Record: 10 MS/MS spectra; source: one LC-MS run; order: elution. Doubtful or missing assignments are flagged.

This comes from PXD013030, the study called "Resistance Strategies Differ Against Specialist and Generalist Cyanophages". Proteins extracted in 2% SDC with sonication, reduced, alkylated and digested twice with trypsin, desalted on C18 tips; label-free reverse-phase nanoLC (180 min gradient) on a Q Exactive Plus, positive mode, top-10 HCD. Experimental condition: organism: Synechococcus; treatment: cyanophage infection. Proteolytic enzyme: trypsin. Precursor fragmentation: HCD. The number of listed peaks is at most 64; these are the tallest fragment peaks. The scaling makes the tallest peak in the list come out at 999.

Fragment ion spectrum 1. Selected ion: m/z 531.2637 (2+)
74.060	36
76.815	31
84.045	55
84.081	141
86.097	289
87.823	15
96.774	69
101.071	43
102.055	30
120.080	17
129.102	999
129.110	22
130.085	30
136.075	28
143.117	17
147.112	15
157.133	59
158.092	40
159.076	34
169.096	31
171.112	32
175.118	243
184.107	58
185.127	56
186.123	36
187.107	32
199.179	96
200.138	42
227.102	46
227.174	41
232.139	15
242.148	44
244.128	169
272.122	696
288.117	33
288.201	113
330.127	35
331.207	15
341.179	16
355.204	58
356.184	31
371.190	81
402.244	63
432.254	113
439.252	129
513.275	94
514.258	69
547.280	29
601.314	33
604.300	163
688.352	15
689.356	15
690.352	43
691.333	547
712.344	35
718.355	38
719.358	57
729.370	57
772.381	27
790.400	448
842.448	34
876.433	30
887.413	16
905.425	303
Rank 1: [+57.0215]-VDVSGDTVGR [highly likely, 85%]
Marked peaks: 74.06 [immonium T] | 129.10 [a1] | 158.09 [y1-NH3] | 169.10 [VS-H2O internal] | 175.12 [y1] | 187.11 [VS internal] | 232.14 [y2] | 244.13 [a2] | 272.12 [b2] | 331.21 [y3] | 371.19 [b3] | 432.25 [y4] | 547.28 [y5] | 604.30 [y6] | 691.33 [y7] | 790.40 [y8] | 887.41 [b9] | 905.43 [y9]

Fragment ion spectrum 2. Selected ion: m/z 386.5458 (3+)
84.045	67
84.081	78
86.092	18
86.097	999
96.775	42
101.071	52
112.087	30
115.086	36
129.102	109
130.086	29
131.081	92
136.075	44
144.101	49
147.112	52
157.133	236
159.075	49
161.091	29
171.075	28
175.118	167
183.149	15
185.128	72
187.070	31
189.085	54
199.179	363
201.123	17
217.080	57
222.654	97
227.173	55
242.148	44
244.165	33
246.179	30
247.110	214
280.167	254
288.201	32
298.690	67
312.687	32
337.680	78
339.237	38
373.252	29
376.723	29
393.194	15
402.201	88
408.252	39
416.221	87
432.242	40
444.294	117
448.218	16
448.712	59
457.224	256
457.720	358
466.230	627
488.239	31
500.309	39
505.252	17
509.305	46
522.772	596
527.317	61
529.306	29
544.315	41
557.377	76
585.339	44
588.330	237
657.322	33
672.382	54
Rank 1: LLQEDDRIR [almost certain, 99%]
Marked peaks: 84.05 [immonium E-H2O] | 86.10 [immonium L/I] | 101.07 [immonium Q] | 112.09 [immonium R-NH3] | 175.12 [y1] | 199.18 [a2] | 222.65 [y3++] | 227.17 [b2] | 242.15 [LQ internal] | 280.17 [y4++] | 288.20 [y2] | 337.68 [y5++] | 393.19 [y6-H2O++] | 402.20 [y6++] | 457.22 [y7-H2O++] | 457.72 [y7-NH3++] | 466.23 [y7++] | 522.77 [y8++] | 657.32 [y5-NH3]

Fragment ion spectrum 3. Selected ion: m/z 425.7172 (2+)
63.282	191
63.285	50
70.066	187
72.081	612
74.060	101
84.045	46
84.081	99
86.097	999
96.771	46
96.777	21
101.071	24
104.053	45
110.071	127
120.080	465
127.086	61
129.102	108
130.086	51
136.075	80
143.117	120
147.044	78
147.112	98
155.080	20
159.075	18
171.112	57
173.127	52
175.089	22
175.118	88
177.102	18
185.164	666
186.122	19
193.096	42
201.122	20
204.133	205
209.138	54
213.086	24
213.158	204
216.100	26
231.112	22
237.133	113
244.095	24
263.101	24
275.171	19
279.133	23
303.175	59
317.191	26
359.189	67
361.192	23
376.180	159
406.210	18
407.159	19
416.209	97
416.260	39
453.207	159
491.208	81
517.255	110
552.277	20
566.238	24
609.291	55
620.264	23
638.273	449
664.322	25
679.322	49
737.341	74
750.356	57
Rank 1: VALC[+57.0215]MAGK as its M+1 isotope [highly likely, 90%]
Marked peaks: 72.08 [immonium V] | 84.08 [immonium K-NH3] | 86.10 [immonium L/I] | 104.05 [immonium M] | 129.10 [y1-H2O] | 130.09 [y1-NH3] | 143.12 [a2] | 147.11 [y1] | 171.11 [b2] | 186.12 [y2-H2O] | 204.13 [y2] | 275.17 [y3] | 406.21 [y4] | 416.21 [prec-H2O++] | 566.24 [y5] | 679.32 [y6] | 750.36 [y7]

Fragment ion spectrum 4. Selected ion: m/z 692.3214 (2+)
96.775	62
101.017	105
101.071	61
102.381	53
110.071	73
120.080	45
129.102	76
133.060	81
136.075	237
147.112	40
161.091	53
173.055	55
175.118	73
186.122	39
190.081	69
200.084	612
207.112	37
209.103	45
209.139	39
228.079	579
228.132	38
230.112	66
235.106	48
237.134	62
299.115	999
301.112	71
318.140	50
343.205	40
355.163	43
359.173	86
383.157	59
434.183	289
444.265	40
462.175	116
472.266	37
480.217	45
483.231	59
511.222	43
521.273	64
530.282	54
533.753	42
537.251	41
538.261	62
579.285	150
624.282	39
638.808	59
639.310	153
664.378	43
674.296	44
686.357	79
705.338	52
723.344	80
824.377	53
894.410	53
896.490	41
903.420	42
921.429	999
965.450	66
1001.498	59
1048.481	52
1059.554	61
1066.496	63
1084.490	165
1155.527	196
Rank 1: HVNWSVGNATQGN [highly likely, 90%]
Marked peaks: 101.07 [immonium Q] | 110.07 [immonium H] | 133.06 [y1] | 173.06 [y2-NH3] | 190.08 [y2] | 209.14 [a2] | 237.13 [b2] | 301.11 [y3-NH3] | 318.14 [y3] | 483.23 [b9++] | 533.75 [b10++] | 537.25 [b4] | 624.28 [b5] | 705.34 [b6-H2O] | 723.34 [b6] | 894.41 [b8] | 965.45 [b9] | 1048.48 [b10-H2O] | 1066.50 [b10]

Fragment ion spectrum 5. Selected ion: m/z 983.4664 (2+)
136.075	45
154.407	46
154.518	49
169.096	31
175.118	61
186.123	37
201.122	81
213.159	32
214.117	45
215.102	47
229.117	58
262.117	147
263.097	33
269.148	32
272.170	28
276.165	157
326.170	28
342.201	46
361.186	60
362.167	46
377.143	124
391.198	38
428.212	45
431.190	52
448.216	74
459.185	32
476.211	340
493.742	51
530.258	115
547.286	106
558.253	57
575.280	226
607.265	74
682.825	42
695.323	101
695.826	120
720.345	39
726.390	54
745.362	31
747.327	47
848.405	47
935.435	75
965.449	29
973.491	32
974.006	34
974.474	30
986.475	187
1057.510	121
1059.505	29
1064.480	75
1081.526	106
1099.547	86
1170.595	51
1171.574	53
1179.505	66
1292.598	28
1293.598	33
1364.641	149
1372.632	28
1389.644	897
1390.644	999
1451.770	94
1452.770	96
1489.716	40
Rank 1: VDFNVPLN[+0.9840]DTGAITDDTR as its M+2 isotope [highly likely, 90%]
Marked peaks: 175.12 [y1] | 215.10 [b2] | 276.17 [y2] | 326.17 [PLN[+0.9840] internal] | 361.19 [FNV internal] | 362.17 [b3] | 377.14 [DFN internal] | 448.22 [a4] | 459.19 [b4-NH3] | 476.21 [b4] | 547.29 [a5] | 558.25 [b5-NH3] | 575.28 [b5] | 607.27 [y5] | 695.32 [y13++] | 695.83 [y13++ 13C] | 720.35 [y6] | 848.41 [y8] | 1064.48 [y10] | 1179.51 [y11] | 1292.60 [y12] | 1293.60 [y12 13C] | 1389.64 [y13] | 1390.64 [y13 13C]

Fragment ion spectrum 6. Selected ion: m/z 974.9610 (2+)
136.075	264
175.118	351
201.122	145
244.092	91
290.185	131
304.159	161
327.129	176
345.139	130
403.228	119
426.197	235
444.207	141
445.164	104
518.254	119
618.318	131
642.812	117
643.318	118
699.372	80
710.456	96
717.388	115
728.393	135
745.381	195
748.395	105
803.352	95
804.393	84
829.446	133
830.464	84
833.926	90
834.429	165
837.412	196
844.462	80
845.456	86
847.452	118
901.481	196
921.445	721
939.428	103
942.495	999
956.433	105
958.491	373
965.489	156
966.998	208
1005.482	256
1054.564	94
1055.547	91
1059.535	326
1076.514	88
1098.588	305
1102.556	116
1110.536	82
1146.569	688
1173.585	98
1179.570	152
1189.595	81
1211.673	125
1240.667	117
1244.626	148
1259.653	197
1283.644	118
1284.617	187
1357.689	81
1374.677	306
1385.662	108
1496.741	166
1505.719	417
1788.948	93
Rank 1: GADTVMDLSTGGVNLDEVR [almost certain, 99%]
Marked peaks: 175.12 [y1] | 244.09 [b3] | 327.13 [b4-H2O] | 345.14 [b4] | 403.23 [y3] | 426.20 [b5-H2O] | 444.21 [b5] | 518.25 [y4] | 745.38 [y6] | 803.35 [b8] | 958.49 [y9] | 1059.54 [y10] | 1146.57 [y11] | 1259.65 [y12] | 1374.68 [y13] | 1505.72 [y14]

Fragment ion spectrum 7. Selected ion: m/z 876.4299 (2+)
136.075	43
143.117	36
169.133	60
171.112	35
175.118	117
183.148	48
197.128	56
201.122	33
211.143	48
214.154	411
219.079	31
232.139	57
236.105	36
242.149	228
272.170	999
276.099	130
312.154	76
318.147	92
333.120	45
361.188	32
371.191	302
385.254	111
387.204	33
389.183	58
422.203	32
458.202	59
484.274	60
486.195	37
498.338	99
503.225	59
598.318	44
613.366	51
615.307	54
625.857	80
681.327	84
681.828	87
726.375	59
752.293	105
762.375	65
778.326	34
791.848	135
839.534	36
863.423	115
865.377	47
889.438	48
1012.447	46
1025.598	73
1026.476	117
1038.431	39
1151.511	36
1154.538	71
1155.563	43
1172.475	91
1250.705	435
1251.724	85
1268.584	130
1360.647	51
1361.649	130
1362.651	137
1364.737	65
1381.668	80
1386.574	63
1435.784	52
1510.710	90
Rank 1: LLE[+14.0157]NNQYTFEVDPR [highly likely, 85%]
Marked peaks: 136.08 [immonium Y] | 175.12 [y1] | 272.17 [y2] | 312.15 [VDP internal] | 371.19 [LE[+14.0157]N internal] | 484.27 [b4] | 598.32 [b5] | 615.31 [y5] | 726.38 [b6] | 762.38 [y6] | 863.42 [y7] | 889.44 [b7] | 1026.48 [y8] | 1154.54 [y9] | 1268.58 [y10]

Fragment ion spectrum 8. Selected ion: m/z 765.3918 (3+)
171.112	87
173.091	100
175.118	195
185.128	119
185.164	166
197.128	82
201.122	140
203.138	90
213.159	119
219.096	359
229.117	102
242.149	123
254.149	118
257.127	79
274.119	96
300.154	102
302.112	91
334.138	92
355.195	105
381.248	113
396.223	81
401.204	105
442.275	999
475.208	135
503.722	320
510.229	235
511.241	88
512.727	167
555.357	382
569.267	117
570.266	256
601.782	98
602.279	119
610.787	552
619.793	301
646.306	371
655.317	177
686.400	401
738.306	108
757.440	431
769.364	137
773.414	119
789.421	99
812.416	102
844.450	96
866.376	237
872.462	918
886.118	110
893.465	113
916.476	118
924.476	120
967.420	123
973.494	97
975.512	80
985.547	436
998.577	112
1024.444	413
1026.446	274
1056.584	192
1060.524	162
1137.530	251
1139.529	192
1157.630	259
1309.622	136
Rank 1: SVH[+57.0215]EPMQTGITAIDAMIPIGR [about even, 55%]; alternatively SVHE[+57.0215]PMQTGITAIDAMIPIGR [less likely, 10%]
Marked peaks, taking the likeliest candidate: 171.11 [GI internal] | 173.09 [TA internal] | 175.12 [y1] | 185.13 [AI internal] | 201.12 [ID-CO internal] | 229.12 [ID internal] | 300.15 [AID internal] | 381.25 [IPIG internal] | 401.20 [TAID internal] | 442.28 [y4] | 475.21 [b8-H2O++] | 503.72 [b9-H2O++] | 510.23 [b4] | 512.73 [b9++] | 555.36 [y5] | 569.27 [b10++] | 610.79 [b11-H2O++] | 619.79 [b11++] | 646.31 [b12-H2O++] | 655.32 [b12++] | 686.40 [y6] | 757.44 [y7] | 769.36 [b14++] | 844.45 [y16++] | 866.38 [b7] | 872.46 [y8] | 967.42 [b8] | 985.55 [y9] | 1024.44 [b9] | 1056.58 [y10] | 1060.52 [b20++] | 1137.53 [b10] | 1157.63 [y11] | 1309.62 [b12]

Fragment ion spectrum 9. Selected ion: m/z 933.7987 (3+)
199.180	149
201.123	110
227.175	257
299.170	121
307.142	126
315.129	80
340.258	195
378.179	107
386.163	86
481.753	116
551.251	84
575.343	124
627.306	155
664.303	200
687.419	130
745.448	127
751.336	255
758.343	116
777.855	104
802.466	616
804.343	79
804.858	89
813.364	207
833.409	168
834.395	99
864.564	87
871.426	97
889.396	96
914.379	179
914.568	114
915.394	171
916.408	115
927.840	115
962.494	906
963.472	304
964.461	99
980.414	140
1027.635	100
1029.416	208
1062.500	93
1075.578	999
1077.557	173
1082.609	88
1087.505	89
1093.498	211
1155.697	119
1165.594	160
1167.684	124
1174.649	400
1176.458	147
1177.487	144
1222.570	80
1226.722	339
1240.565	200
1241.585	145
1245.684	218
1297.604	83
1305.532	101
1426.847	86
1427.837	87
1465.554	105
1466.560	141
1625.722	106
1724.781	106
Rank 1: FKEETETDLFGEQAVLC[+57.0215]GGLSELVK [highly likely, 90%]
Marked peaks: 201.12 [LS internal] | 299.17 [QAV internal] | 315.13 [GEQ internal] | 386.16 [GEQA internal] | 481.75 [y9++] | 575.34 [y5] | 745.45 [y7] | 777.86 [b13++] | 802.47 [y8] | 804.86 [b14-NH3++] | 813.36 [b14++] | 962.49 [y9] | 980.41 [b8] | 1075.58 [y10] | 1093.50 [b9] | 1174.65 [y11] | 1222.57 [b10-H2O] | 1240.57 [b10] | 1245.68 [y12] | 1297.60 [b11] | 1625.72 [b14] | 1724.78 [b15]

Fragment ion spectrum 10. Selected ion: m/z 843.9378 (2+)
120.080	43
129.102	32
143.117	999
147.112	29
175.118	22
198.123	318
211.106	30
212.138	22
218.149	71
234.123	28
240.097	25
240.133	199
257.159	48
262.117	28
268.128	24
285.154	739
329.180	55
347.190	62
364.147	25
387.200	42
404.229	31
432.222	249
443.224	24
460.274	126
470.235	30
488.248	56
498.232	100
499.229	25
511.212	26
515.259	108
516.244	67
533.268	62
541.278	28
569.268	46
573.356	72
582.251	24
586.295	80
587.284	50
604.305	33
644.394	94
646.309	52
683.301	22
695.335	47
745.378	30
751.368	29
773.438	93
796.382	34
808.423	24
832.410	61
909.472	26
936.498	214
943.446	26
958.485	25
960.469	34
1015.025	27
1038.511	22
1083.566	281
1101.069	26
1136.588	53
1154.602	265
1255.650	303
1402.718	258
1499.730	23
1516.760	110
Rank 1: [+57.0215]-LNFTAFYEALLEAK [more likely than not, 80%]
Marked peaks: 120.08 [immonium F] | 129.10 [y1-H2O] | 143.12 [a1] | 147.11 [y1] | 218.15 [y2] | 234.12 [NF-CO internal] | 257.16 [a2] | 262.12 [NF internal] | 268.13 [b2-NH3] | 285.15 [b2] | 329.18 [y3-H2O] | 347.19 [y3] | 364.15 [YEA internal] | 404.23 [a3] | 432.22 [b3] | 460.27 [y4] | 511.21 [AFYE internal] | 515.26 [b4-H2O] | 516.24 [b4-NH3] | 533.27 [b4] | 573.36 [y5] | 586.30 [b5-H2O] | 587.28 [b5-NH3] | 604.31 [b5] | 644.39 [y6] | 751.37 [b6] | 773.44 [y7] | 936.50 [y8] | 1083.57 [y9] | 1136.59 [y10-H2O] | 1154.60 [y10] | 1255.65 [y11] | 1402.72 [y12] | 1499.73 [y13-NH3] | 1516.76 [y13]